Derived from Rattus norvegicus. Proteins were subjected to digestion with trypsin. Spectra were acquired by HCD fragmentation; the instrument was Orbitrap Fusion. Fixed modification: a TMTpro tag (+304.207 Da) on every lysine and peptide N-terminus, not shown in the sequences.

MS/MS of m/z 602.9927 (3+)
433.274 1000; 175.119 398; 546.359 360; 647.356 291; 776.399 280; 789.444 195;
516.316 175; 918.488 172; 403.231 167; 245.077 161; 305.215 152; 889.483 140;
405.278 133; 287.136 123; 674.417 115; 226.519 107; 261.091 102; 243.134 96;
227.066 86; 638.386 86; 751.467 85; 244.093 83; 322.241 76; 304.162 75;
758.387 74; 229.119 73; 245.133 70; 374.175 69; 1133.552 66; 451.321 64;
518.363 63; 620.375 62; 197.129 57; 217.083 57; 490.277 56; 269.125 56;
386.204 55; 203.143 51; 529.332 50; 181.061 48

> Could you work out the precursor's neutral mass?
Subtract 1.00728 from the m/z and multiply the result by 3: 1805.956 Da.

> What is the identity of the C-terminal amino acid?
R (arginine).

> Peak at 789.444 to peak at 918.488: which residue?
Taking the difference yields 129.044, in agreement with glutamate (E), residue mass 129.043.

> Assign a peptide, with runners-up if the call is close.
  QLQDELEMLVER (99%)

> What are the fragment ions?
- 175.119: y(1)
- 304.162: y(2)
- 403.231: y(3)
- 516.316: y(4)
- 647.356: y(5)
- 776.399: y(6)
- 889.483: y(7)
- 1133.552: y(9)
- 433.274: b(1)
- 546.359: b(2)
- 674.417: b(3)
- 789.444: b(4)
- 918.488: b(5)
- 287.136: y(2)-NH3
- 386.204: y(3)-NH3
- 758.387: y(6)-H2O
- 529.332: b(2)-NH3
- 405.278: a(1)
- 518.363: a(2)
- 217.083: internal DE-CO
- 227.066: internal DE-H2O
- 229.119: internal VE
- 243.134: internal EL
- 244.093: internal QD
- 245.077: internal DE
- 245.133: internal ML
- 261.091: internal EM
- 374.175: internal LEM
- 305.215: tag ion

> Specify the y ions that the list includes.
y1, y2, y3, y4, y5, y6, y7 and y9.

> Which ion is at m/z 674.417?
The peak at m/z 674.417 comes from b(3), that is, the first 3 residues (QLQ), charge 1+.

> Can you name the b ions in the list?
b1, b2, b3, b4 and b5.

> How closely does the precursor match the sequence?
The error is +2.5 ppm relative to the theoretical m/z of 602.9912.